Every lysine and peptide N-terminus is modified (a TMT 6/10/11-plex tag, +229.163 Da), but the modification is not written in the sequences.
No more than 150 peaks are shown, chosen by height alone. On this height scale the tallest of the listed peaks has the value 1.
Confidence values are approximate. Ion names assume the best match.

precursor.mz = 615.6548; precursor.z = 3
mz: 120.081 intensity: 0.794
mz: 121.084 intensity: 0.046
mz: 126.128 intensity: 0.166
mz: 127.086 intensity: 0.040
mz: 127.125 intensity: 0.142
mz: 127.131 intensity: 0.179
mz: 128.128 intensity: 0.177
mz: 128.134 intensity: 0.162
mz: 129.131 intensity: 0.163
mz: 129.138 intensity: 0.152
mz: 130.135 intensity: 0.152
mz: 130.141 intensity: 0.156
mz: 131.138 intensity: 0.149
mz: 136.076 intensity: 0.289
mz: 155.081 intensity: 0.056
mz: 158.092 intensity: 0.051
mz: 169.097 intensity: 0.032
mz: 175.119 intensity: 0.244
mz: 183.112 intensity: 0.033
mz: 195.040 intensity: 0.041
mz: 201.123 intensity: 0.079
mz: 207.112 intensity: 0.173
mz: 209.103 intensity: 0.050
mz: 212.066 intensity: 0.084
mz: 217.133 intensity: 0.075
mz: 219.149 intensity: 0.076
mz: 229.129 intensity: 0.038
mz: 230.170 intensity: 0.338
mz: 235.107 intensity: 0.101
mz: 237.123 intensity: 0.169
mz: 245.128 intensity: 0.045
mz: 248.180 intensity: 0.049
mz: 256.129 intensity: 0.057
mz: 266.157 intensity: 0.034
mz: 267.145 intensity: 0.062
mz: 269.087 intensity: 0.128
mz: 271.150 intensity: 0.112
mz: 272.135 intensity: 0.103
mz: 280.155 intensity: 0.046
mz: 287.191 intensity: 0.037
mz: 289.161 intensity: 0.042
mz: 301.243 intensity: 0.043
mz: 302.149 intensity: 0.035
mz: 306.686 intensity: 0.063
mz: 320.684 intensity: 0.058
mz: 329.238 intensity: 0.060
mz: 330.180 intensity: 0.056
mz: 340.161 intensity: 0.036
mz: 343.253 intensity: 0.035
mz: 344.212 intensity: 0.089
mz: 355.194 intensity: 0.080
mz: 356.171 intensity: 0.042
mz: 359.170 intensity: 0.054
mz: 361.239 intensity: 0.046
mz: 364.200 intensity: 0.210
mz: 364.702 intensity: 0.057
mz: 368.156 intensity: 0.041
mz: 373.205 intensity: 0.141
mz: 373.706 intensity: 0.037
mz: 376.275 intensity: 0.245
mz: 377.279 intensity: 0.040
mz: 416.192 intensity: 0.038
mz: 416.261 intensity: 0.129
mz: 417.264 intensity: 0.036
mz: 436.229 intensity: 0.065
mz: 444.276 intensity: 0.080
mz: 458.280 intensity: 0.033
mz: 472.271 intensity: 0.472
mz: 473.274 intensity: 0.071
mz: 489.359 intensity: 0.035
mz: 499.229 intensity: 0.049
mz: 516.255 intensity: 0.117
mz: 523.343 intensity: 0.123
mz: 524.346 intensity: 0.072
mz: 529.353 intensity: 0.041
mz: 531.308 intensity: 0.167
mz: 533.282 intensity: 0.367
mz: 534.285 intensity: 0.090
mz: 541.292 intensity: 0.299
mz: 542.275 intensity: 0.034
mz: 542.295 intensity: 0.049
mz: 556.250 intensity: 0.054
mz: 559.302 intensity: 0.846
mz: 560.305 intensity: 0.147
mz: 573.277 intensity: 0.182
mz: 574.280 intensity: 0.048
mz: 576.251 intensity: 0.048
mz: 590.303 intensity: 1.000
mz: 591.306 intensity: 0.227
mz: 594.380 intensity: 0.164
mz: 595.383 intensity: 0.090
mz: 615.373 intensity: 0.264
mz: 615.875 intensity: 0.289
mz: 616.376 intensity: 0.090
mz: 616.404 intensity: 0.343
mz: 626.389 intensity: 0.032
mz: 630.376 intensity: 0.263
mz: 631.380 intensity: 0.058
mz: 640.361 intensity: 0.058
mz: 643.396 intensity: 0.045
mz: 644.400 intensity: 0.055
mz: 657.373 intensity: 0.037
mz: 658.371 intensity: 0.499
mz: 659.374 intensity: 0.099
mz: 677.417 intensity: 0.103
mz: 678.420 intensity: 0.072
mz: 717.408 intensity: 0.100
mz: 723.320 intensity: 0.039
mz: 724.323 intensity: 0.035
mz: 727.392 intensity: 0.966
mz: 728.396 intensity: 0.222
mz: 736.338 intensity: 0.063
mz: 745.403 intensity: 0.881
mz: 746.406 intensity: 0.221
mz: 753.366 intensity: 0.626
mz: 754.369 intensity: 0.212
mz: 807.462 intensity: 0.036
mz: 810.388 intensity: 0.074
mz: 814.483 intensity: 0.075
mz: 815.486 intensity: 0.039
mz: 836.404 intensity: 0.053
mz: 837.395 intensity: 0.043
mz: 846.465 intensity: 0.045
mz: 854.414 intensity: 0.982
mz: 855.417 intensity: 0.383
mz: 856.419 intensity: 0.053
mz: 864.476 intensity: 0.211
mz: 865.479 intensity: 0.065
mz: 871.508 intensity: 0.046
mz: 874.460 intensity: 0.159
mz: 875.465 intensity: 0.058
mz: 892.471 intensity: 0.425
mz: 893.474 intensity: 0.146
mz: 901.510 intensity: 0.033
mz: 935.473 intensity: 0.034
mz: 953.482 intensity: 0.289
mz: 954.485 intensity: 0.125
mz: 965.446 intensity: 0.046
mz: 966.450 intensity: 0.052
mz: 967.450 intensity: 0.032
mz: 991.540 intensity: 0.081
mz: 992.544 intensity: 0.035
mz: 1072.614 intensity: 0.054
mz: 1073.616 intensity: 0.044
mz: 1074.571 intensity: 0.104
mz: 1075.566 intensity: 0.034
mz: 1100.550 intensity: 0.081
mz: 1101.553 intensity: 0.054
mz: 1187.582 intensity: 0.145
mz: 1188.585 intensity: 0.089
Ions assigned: 175.119 = y1 | 289.161 = y2 | 436.229 = y3 | 533.282 = y4 | 267.145 = y4^2 | 590.303 = y5 | 753.366 = y6 | 854.414 = y7 | 953.482 = y8 | 1100.550 = y9 | 1187.582 = y10 | 287.191 = b1 | 344.212 = b2 | 472.271 = b3 | 559.302 = b4 | 658.371 = b5 | 745.403 = b6 | 892.471 = b7 | 991.540 = b8 | 158.092 = y1-NH3 | 271.150 = y2-H2O | 272.135 = y2-NH3 | 516.255 = y4-NH3 | 573.277 = y5-NH3 | 736.338 = y6-NH3 | 836.404 = y7-H2O | 837.395 = y7-NH3 | 935.473 = y8-H2O | 541.292 = b4-H2O | 542.275 = b4-NH3 | 640.361 = b5-H2O | 727.392 = b6-H2O | 874.460 = b7-H2O | 1074.571 = b9-H2O | 444.276 = a3 | 531.308 = a4 | 630.376 = a5 | 717.408 = a6 | 864.476 = a7 | 127.086 = GP-CO internal | 155.081 = GP internal | 183.112 = VT-H2O internal | 201.123 = VT internal | 207.112 = SF-CO internal | 217.133 = PF-CO internal | 235.107 = SF internal | 245.128 = PF internal | 302.149 = GPF internal | 359.170 = PFN internal | 416.192 = GPFN internal | 120.081 = immonium F | 136.076 = immonium Y | 230.170 = whole tag | 126.128 = reporter ion | 127.125 = reporter ion | 127.131 = reporter ion | 128.128 = reporter ion | 128.134 = reporter ion | 129.131 = reporter ion | 129.138 = reporter ion | 130.135 = reporter ion | 130.141 = reporter ion | 131.138 = reporter ion | 121.084 = immonium F isotope | 473.274 = b3 isotope | 534.285 = y4 isotope | 542.295 = b4-H2O isotope | 560.305 = b4 isotope | 574.280 = y5-NH3 isotope | 591.306 = y5 isotope | 631.380 = a5 isotope | 659.374 = b5 isotope | 728.396 = b6-H2O isotope | 746.406 = b6 isotope | 754.369 = y6 isotope | 855.417 = y7 isotope | 856.419 = y7 2nd isotope | 865.479 = a7 isotope | 875.465 = b7-H2O isotope | 893.474 = b7 isotope | 954.485 = y8 isotope | 992.544 = b8 isotope | 1075.566 = b9-H2O isotope | 1101.553 = y9 isotope | 1188.585 = y10 isotope
Ranking:
  GGQSVSFVTYGPFNR	0.99
Precursor mass error: +0.3 ppm; Protein match: LD08826p (Dmel\CG12935, Q7JW07); Species: Drosophila melanogaster; Precursor neutral mass: 1843.943 Da

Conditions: Organism of origin: Drosophila melanogaster. The study asks how the skeletal muscle proteome of Drosophila changes with age, as part of work on the ubiquitin-conjugating enzyme UBE2D/eff in proteostasis. Thoraces from young (1-week) and old (8-week) male w1118 flies (5 biological replicates each) were TMT-labelled, pooled and fractionated, so every run holds all samples. Recorded for this sample: run type: fraction series; strain: w1118; material: thorax (skeletal muscle), male; mixed conditions: age 1 week and 8 weeks; fraction: 1. The digestion used trypsin. Measured on Orbitrap Fusion (HCD).